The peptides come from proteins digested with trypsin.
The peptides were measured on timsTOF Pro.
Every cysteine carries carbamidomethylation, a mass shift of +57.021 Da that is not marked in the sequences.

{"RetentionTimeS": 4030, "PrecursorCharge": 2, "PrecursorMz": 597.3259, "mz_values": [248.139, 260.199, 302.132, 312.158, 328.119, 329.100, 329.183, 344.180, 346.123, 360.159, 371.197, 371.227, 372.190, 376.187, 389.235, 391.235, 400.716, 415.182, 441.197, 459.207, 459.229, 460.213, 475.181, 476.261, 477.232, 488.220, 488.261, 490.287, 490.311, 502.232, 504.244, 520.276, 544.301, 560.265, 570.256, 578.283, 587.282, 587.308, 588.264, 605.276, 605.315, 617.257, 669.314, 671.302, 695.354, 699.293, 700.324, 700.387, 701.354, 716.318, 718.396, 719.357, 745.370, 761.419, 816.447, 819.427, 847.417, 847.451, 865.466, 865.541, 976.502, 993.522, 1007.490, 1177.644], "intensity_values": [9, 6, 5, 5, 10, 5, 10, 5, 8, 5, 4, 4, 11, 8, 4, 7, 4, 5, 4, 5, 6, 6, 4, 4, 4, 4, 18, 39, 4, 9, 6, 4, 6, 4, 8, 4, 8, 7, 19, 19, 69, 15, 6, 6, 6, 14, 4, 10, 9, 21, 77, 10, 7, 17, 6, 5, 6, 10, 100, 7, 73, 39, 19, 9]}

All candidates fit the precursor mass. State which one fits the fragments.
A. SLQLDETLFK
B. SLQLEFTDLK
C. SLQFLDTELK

It is C, SLQFLDTELK. The b and y ions that match come to 3 for A, 5 for B and 8 for C.

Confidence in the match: confident, 99%
Fragment annotation:
ion	m/z
y7	865.47
y6	718.40
y8-17	976.50
y5	605.32
y4	490.29
y8	993.52
y8-18^2	488.26
y7-18	847.45
y6-18	700.39
b3	329.18
int(DTE)	346.12
int(FLD)	376.19
y5-18	587.31
y2	260.20
b4-17	459.23
int(QFLD)	504.24
b3-17	312.16
int(TEL)	344.18
int(LDTE)	459.21
y3	389.24
y3-18	371.23
int(FLDT)	477.23